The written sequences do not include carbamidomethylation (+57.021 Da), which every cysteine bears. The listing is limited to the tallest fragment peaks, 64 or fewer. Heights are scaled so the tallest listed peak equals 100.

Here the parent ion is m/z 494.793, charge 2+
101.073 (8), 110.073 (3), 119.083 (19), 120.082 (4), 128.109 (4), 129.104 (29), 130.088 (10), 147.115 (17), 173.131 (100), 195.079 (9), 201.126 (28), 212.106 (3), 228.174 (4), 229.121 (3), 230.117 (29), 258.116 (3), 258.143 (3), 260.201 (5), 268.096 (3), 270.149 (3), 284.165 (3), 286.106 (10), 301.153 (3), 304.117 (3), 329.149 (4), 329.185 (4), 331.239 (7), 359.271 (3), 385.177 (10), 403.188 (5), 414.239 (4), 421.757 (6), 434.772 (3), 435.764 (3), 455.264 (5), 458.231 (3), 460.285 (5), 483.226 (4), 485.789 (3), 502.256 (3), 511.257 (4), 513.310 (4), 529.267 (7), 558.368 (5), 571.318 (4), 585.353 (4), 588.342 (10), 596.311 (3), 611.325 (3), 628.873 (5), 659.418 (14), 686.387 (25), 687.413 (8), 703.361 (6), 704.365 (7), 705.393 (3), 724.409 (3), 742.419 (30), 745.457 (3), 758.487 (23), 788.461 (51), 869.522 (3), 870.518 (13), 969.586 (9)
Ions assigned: 101.073 (imm Q); 129.104 (y1-18); 130.088 (y1-17); 147.115 (y1); 173.131 (a2); 201.126 (b2); 260.201 (y2); 284.165 (b3-18); 329.149 (internal QEA); 331.239 (y3); 458.231 (internal TVQE); 460.285 (y4); 485.789 (parent-18(2+)); 571.318 (y5-17); 588.342 (y5); 687.413 (y6); 788.461 (y7); 869.522 (y8-18)
Ranking:
1. TVTVQEAIK, 99%
Modifications: none | Molecular formula: C43H77N11O15 | Monoisotopic mass: 987.5601 Da | Observed mass: 987.571 Da | Order not shown by the fragments: T1-V2
Another precursor seems to contribute: TQVTAQLVK, charge 2, m/z 494.30; its peaks: 230.117 (b2); 329.185 (b3); 359.271 (y3); 558.368 (y5); 659.418 (y6); 742.419 (b7); 758.487 (y7)

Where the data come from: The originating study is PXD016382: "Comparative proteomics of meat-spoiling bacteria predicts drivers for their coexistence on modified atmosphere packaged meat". Conditions of this sample: material: bacterial cells; medium: meat simulation medium; time: exponential growth phase. Enzyme: trypsin. Spectra were acquired by HCD fragmentation; the instrument was Q Exactive HF-X.